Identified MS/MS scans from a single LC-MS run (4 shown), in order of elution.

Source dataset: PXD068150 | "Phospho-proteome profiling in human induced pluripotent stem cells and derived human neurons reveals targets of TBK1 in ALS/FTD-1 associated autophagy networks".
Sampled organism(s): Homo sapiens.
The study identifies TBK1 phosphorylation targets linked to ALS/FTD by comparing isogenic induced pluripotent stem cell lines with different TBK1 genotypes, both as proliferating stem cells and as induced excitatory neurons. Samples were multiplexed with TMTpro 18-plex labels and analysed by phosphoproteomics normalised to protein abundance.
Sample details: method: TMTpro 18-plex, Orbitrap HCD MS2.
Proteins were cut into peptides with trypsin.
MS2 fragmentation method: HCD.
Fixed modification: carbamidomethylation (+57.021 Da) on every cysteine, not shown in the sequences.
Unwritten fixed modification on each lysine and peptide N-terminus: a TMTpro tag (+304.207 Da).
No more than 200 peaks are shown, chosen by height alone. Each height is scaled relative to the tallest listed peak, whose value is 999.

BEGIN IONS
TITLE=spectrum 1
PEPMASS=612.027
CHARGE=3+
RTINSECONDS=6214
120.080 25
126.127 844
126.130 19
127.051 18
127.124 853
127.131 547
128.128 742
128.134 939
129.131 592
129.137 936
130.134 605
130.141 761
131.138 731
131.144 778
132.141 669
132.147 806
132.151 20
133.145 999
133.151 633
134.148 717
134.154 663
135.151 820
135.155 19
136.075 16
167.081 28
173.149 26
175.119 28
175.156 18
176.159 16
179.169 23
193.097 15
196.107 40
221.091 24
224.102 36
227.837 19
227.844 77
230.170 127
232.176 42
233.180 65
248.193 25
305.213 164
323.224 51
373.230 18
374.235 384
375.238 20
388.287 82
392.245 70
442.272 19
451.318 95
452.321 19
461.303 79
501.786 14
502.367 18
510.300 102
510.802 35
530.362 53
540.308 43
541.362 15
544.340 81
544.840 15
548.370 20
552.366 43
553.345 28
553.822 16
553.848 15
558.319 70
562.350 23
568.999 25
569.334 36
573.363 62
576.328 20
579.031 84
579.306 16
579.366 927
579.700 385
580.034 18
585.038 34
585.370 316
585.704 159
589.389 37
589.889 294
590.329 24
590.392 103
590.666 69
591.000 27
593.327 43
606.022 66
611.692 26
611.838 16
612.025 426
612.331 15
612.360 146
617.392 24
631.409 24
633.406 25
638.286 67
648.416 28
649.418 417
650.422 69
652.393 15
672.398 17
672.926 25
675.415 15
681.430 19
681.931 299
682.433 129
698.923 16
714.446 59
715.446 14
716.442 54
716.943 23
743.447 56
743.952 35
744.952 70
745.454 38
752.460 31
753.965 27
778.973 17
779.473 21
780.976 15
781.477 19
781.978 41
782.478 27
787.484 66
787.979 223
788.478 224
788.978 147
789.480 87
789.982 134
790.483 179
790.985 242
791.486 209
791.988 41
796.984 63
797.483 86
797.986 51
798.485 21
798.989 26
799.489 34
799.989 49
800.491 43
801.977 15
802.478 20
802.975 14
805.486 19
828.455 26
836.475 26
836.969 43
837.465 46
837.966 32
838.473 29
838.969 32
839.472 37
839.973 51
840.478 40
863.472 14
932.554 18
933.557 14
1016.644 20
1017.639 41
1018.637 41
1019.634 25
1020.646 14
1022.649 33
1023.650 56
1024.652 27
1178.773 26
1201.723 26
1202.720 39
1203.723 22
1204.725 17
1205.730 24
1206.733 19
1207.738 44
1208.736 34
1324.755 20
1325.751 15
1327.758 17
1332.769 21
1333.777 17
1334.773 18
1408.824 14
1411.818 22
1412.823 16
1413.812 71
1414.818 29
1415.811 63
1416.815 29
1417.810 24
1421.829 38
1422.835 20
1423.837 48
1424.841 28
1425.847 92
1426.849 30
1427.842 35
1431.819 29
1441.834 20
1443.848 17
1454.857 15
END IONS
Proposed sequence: S(ph)PSPKPTK (good, 90%) or SPS(ph)PKPTK (speculative, 5%)
Too few site-determining ions to place the modification firmly.
PTMs: phosphorylation on S1; Molecular formula: C61[13C]21H140N13[15N]6O24P; Cleavages seen: 7 of 7; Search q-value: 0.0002
Assigned peaks for the first candidate:
126.127  reporter ion
126.130  reporter ion
127.124  reporter ion
127.131  reporter ion
128.128  reporter ion
128.134  reporter ion
129.131  reporter ion
129.137  reporter ion
130.134  reporter ion
130.141  reporter ion
131.138  reporter ion
131.144  reporter ion
132.141  reporter ion
132.147  reporter ion
132.151  reporter ion
133.145  reporter ion
133.151  reporter ion
134.148  reporter ion
134.154  reporter ion
135.151  reporter ion
135.155  reporter ion
305.213  intact tag
451.318  y1
452.321  y1 M+1
541.362  y4^2+
544.340  b5-H3PO4^2+
544.840  b5-H3PO4^2+ M+1
552.366  y2
558.319  b3-H3PO4
579.366  parent-H3PO4^3+
579.700  parent-H3PO4^3+ M+1
580.034  parent-H3PO4^3+ M+2
589.889  y5^2+
590.392  y5^2+ M+1
593.327  b5^2+
606.022  parent-H2O^3+
612.025  parent^3+
612.360  parent^3+ M+1
617.392  int(SPK)
631.409  y3-H2O
633.406  y6^2+
638.286  b3-H2O
649.418  y3
650.422  y3 M+1
672.926  y7-H2O^2+
681.931  y7^2+
682.433  y7^2+ M+1
714.446  int(PSPK)
715.446  int(PSPK) M+1
1178.773  y5

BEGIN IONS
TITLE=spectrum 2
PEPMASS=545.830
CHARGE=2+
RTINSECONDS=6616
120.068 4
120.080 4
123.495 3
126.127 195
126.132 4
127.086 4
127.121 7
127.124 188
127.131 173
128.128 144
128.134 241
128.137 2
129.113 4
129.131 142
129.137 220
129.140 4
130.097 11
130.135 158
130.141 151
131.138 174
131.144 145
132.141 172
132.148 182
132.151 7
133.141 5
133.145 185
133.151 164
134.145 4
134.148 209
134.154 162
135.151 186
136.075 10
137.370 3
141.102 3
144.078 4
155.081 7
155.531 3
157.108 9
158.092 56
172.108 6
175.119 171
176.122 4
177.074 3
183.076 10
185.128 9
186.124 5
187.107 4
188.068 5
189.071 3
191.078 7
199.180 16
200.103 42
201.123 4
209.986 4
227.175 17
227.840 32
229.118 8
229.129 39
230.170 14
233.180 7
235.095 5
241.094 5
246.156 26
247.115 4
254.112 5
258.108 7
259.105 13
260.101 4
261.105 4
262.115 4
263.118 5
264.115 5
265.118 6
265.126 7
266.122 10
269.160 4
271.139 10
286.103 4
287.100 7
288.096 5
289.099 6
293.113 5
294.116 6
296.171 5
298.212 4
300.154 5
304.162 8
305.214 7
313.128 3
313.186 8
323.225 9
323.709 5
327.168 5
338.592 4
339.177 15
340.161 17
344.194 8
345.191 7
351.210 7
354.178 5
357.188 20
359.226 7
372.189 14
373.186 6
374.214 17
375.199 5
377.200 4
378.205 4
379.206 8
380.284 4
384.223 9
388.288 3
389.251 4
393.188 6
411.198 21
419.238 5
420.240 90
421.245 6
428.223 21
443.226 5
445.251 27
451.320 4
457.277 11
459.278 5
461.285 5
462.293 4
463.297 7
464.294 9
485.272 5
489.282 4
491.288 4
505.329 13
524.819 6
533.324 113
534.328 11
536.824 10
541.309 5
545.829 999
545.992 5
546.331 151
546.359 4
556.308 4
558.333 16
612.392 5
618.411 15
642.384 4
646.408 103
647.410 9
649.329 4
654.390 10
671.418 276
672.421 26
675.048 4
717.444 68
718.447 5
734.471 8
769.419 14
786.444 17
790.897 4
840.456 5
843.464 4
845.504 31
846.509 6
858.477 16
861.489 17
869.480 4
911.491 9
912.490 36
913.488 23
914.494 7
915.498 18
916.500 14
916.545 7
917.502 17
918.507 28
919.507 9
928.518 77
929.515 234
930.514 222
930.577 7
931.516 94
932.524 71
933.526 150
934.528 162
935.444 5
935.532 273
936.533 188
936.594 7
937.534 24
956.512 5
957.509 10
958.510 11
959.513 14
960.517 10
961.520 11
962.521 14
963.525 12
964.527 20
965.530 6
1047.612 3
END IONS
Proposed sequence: DLIAQAR (good, 90%) or DLLAQAR (speculative, 10%)
These differ only by I and L, which have the same mass.
PTMs: only the fixed ones; Molecular formula: C41[13C]7H84N12[15N]2O14; Cleavages seen: 6 of 6; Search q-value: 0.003
Assigned peaks for the first candidate:
126.127  reporter ion
126.132  reporter ion
127.121  reporter ion
127.124  reporter ion
127.131  reporter ion
128.128  reporter ion
128.134  reporter ion
128.137  reporter ion
129.113  immonium R
129.131  reporter ion
129.137  reporter ion
129.140  reporter ion
130.135  reporter ion
130.141  reporter ion
131.138  reporter ion
131.144  reporter ion
132.141  reporter ion
132.148  reporter ion
132.151  reporter ion
133.141  reporter ion
133.145  reporter ion
133.151  reporter ion
134.145  reporter ion
134.148  reporter ion
134.154  reporter ion
135.151  reporter ion
157.108  y1-H2O
158.092  y1-NH3
172.108  int(AQ-CO)
175.119  y1
176.122  y1 M+1
185.128  int(IA)
199.180  int(LI-CO)
200.103  int(AQ)
227.175  int(LI)
229.129  y2-NH3
246.156  y2
271.139  int(AQA)
298.212  int(LIA)
305.214  intact tag
313.186  int(IAQ)
357.188  y3-NH3
374.214  y3
384.223  int(IAQA)
420.240  b1
421.245  b1 M+1
428.223  y4-NH3
445.251  y4
505.329  a2
533.324  b2
534.328  b2 M+1
536.824  parent-H2O^2+
541.309  y5-NH3
545.829  parent^2+
546.331  parent^2+ M+1
558.333  y5
618.411  a3
646.408  b3
647.410  b3 M+1
654.390  y6-NH3
671.418  y6
672.421  y6 M+1
717.444  b4
718.447  b4 M+1
845.504  b5
846.509  b5 M+1
916.545  b6

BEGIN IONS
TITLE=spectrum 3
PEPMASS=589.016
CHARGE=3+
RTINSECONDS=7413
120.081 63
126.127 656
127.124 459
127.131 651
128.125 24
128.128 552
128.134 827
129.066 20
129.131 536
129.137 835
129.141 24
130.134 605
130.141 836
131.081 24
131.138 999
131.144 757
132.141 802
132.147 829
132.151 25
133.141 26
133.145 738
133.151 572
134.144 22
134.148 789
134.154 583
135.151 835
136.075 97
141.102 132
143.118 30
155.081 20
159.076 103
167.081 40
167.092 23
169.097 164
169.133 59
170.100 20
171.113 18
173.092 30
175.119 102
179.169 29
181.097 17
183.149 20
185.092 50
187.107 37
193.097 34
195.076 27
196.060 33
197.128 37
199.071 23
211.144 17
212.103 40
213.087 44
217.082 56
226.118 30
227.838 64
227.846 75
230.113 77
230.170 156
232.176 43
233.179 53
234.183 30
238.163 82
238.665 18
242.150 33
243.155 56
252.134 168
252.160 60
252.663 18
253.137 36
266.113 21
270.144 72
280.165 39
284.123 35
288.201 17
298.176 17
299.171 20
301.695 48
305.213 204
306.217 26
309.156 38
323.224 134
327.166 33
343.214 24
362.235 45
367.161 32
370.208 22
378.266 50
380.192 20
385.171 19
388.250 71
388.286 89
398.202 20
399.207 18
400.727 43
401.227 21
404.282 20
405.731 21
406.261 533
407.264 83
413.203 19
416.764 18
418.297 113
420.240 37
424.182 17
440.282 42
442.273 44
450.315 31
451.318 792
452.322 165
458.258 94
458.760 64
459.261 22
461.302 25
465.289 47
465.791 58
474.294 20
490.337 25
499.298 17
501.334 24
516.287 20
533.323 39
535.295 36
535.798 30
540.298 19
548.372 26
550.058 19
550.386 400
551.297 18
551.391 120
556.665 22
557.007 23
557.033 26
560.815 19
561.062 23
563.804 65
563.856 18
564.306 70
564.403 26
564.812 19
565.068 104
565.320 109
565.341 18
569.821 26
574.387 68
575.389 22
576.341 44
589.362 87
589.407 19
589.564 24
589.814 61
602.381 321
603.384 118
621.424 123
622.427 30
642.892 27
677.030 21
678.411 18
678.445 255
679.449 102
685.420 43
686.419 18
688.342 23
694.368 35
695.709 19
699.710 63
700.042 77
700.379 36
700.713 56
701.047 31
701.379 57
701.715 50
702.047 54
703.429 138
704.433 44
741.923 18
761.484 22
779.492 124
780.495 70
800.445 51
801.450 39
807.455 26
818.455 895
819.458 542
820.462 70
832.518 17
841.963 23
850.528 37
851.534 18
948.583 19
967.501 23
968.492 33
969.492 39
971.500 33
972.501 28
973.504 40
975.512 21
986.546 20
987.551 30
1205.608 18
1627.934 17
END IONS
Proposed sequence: TPVTDPATGAVK (firm, 99%)
PTMs: only the fixed ones; Molecular formula: C66[13C]14H135N15[15N]4O24; Cleavages seen: 10 of 11; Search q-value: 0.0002
Assigned peaks:
126.127  reporter ion
127.124  reporter ion
127.131  reporter ion
128.125  reporter ion
128.128  reporter ion
128.134  reporter ion
129.066  int(GA)
129.131  reporter ion
129.137  reporter ion
129.141  reporter ion
130.134  reporter ion
130.141  reporter ion
131.081  int(TG-CO)
131.138  reporter ion
131.144  reporter ion
132.141  reporter ion
132.147  reporter ion
132.151  reporter ion
133.141  reporter ion
133.145  reporter ion
133.151  reporter ion
134.144  reporter ion
134.148  reporter ion
134.154  reporter ion
135.151  reporter ion
141.102  int(PA-CO)
143.118  int(AV-CO)
155.081  int(AT-H2O)
159.076  int(TG)
169.097  int(PA)
169.133  int(PV-CO)
170.100  int(PA) M+1
171.113  int(AV)
173.092  int(AT)
185.092  int(DP-CO)
197.128  int(PV)
199.071  int(TD-H2O)
212.103  int(ATG-H2O)
213.087  int(DP)
217.082  int(TD)
230.113  int(ATG)
252.134  int(PAT-H2O)
253.137  int(PAT-H2O) M+1
270.144  int(PAT)
280.165  int(PVT-H2O)
284.123  int(DPA)
298.176  int(PVT)
305.213  intact tag
306.217  intact tag M+1
327.166  int(PATG)
378.266  a1
385.171  int(TDPA)
398.202  int(PATGA)
406.261  b1
407.264  b1 M+1
413.203  int(PVTD)
416.764  y6-H2O^2+
451.318  y1
452.322  y1 M+1
465.289  y7-H2O^2+
474.294  y7^2+
550.386  y2
551.391  y2 M+1
574.387  a3
575.389  a3 M+1
602.381  b3
603.384  b3 M+1
621.424  y3
622.427  y3 M+1
678.445  y4
679.449  y4 M+1
685.420  b4-H2O
686.419  b4-H2O M+1
703.429  b4
704.433  b4 M+1
761.484  y5-H2O
779.492  y5
780.495  y5 M+1
800.445  b5-H2O
801.450  b5-H2O M+1
818.455  b5
819.458  b5 M+1
820.462  b5 M+2
832.518  y6-H2O
850.528  y6
851.534  y6 M+1
986.546  b7

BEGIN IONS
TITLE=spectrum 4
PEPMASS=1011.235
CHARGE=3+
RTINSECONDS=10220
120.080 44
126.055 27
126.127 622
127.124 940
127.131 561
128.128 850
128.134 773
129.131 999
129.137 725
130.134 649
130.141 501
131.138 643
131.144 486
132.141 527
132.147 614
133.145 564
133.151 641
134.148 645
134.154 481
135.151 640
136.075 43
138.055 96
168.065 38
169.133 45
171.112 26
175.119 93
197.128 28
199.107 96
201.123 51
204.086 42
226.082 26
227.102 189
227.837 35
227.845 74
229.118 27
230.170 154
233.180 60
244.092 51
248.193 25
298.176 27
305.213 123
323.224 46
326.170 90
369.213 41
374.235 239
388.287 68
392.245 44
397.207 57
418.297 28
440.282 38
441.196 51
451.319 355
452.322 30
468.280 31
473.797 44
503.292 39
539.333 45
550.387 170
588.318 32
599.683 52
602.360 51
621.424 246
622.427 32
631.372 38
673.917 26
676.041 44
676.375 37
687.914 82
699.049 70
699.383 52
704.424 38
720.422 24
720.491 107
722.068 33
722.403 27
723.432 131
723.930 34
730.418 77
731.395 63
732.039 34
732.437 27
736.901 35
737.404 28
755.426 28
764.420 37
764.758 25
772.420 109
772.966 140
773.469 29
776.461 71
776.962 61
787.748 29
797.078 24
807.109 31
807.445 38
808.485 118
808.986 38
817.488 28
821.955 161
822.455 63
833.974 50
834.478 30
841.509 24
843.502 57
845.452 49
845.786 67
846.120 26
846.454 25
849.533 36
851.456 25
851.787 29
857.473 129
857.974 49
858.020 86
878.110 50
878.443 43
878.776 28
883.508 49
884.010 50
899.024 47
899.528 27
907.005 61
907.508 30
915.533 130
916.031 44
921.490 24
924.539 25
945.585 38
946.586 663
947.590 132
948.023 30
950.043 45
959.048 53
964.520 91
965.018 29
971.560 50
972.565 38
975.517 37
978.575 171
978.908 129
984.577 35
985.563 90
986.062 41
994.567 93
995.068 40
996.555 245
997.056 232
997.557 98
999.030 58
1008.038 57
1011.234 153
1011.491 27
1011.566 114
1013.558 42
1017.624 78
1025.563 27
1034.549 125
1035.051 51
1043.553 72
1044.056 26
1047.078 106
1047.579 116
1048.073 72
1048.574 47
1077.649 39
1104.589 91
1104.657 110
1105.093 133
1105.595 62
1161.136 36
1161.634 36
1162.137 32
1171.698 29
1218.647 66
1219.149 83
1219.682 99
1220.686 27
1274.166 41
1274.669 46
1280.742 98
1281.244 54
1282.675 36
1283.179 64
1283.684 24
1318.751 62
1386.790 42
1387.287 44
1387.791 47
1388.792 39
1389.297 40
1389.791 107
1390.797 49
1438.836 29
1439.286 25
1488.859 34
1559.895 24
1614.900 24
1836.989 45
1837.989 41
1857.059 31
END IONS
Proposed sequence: S(ph)PSSKPSLAVAVDSAPEVAVK (good, 95%)
PTMs: phosphorylation on S1; Molecular formula: C113[13C]21H227N26[15N]6O43P; Cleavages seen: 15 of 20; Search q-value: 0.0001
Assigned peaks:
126.127  reporter ion
127.124  reporter ion
127.131  reporter ion
128.128  reporter ion
128.134  reporter ion
129.131  reporter ion
129.137  reporter ion
130.134  reporter ion
130.141  reporter ion
131.138  reporter ion
131.144  reporter ion
132.141  reporter ion
132.147  reporter ion
133.145  reporter ion
133.151  reporter ion
134.148  reporter ion
134.154  reporter ion
135.151  reporter ion
171.112  int(AV)
199.107  int(PE-CO)
201.123  int(SL)
227.102  int(PE)
229.118  int(EV)
298.176  int(PSL)
305.213  intact tag
326.170  int(PEV)
369.213  int(PSLA)
397.207  int(APEV)
451.319  y1
452.322  y1 M+1
468.280  int(PSLAV)
473.797  y6^2+
539.333  b5-H3PO4^2+
550.387  y2
588.318  b5^2+
621.424  y3
622.427  y3 M+1
631.372  b7-H3PO4^2+
687.914  b8-H3PO4^2+
704.424  int(PSSK)
720.491  y4
723.432  b9-H3PO4^2+
723.930  b9-H3PO4^2+ M+1
736.901  b8^2+
737.404  b8^2+ M+1
772.420  b9^2+
772.966  b10-H3PO4^2+
773.469  b10-H3PO4^2+ M+1
808.485  b11-H3PO4^2+
808.986  b11-H3PO4^2+ M+1
821.955  b10^2+
822.455  b10^2+ M+1
849.533  y5
857.473  b11^2+
857.974  b11^2+ M+1
858.020  b12-H3PO4^2+
907.005  b12^2+
907.508  b12^2+ M+1
915.533  b13-H3PO4^2+
916.031  b13-H3PO4^2+ M+1
946.586  y6
947.590  y6 M+1
959.048  b14-H3PO4^2+
964.520  b13^2+
965.018  b13^2+ M+1
978.575  parent-H3PO4^3+
978.908  parent-H3PO4^3+ M+1
994.567  b15-H3PO4^2+
995.068  b15-H3PO4^2+ M+1
999.030  b14-H2O^2+
1008.038  b14^2+
1011.234  parent^3+
1011.566  parent^3+ M+1
1017.624  y7
1034.549  b15-H2O^2+
1035.051  b15-H2O^2+ M+1
1043.553  b15^2+
1044.056  b15^2+ M+1
1077.649  b5-H3PO4
1104.657  y8
1219.682  y9
1220.686  y9 M+1
1280.742  y20^2+
1281.244  y20^2+ M+1
1282.675  b20-NH3^2+
1283.179  b20-NH3^2+ M+1
1283.684  b20-NH3^2+ M+2
1318.751  y10
1389.791  y11
1390.797  y11 M+1
1488.859  y12
1559.895  y13
1857.059  y16